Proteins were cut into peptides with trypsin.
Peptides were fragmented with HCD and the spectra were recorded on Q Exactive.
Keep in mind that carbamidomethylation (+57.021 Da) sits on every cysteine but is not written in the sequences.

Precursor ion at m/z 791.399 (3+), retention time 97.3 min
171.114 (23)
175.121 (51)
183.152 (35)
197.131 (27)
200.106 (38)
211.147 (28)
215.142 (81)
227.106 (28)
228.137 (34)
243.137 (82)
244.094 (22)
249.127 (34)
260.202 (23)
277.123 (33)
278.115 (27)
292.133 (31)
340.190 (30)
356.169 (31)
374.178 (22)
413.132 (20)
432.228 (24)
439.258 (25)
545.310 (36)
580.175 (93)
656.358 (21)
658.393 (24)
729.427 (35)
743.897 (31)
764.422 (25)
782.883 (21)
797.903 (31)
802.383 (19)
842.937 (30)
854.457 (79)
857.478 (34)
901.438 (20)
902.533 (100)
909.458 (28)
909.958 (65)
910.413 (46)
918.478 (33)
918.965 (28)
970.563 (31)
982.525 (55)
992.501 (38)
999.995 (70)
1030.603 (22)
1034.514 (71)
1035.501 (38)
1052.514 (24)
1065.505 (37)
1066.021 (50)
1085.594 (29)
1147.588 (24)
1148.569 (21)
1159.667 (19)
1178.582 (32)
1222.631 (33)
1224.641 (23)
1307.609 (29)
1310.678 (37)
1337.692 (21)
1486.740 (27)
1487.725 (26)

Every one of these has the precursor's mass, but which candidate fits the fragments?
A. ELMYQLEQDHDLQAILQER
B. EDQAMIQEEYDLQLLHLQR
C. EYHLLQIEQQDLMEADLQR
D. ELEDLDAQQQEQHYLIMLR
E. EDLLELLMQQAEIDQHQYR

Choice A (ELMYQLEQDHDLQAILQER). Count of matched b and y ions: 17 for A, 3 for B, 2 for C, 3 for D and 1 for E.

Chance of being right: 0.99
Labelled peaks:
ion	m/z
y1 +R	175.12
y3 +QE	432.23
y4 +L	545.31
y5 +I	658.39
y6 +A	729.43
y7 +Q	857.48
y8 +L	970.56
y9 +D	1085.59
y10 +H	1222.63
y11 +D	1337.69
y13 2+ +EQ	797.90
y14 2+ +L	854.46
y15 2+ +Q	918.48
y16 2+ +Y	1000.00
y17 2+ +M	1065.51
b2 +EL	243.14
b3 +M	374.18
b8	1035.50
y15-H2O 2+	909.46
y15-NH3 2+	909.96
b3-H2O	356.17
a2	215.14